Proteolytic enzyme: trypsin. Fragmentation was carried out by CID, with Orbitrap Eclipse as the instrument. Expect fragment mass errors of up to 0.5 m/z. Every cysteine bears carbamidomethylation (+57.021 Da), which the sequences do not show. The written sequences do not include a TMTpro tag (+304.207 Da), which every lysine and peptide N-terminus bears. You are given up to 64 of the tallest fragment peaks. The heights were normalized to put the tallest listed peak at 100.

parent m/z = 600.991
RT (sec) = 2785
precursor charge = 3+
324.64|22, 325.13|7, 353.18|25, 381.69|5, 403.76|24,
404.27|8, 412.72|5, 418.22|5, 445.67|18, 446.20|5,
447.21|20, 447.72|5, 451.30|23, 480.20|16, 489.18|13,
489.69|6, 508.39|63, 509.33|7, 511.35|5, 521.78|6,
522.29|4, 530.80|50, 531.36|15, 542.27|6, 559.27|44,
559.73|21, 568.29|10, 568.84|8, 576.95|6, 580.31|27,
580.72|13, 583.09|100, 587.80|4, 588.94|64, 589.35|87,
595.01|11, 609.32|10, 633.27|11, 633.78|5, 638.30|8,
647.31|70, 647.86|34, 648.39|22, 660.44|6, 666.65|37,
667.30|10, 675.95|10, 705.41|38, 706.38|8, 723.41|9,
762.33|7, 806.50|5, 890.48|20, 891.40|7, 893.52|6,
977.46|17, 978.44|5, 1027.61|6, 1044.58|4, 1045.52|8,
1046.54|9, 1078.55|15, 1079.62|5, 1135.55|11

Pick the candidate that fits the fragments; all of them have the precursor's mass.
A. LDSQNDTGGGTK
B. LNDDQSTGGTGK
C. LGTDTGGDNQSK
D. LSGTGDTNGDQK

Final answer: B, LNDDQSTGGTGK. Ion matches (b and y): 9 for A, 13 for B, 4 for C and 3 for D.

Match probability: 0.99
Interpreted peaks: y1 = 451.30 | y2 = 508.39 | y3 = 609.32 | y5 = 723.41 | y6 2+ = 412.72 | b1 = 418.22 | b4 = 762.33 | b5 = 890.48 | b6 = 977.46 | b6 2+ = 489.18 | b7 = 1078.55 | b8 = 1135.55 | b8 2+ = 568.29 | b11 2+ = 675.95 | y5-H2O = 705.41 | y6-H2O = 806.50 | y6-H2O 2+ = 403.76 | y7-H2O = 893.52 | y8-H2O 2+ = 511.35 | b7-H2O 2+ = 530.80 | b8-H2O 2+ = 559.27 | b9-H2O 2+ = 587.80 | b10-H2O 2+ = 638.30 | b10 2+ or b3 = 647.31 | parent-H2O 3+ = 595.01 | y2 isotope = 509.33 | b5 isotope = 891.40 | b6 isotope = 978.44 | b7 isotope = 1079.62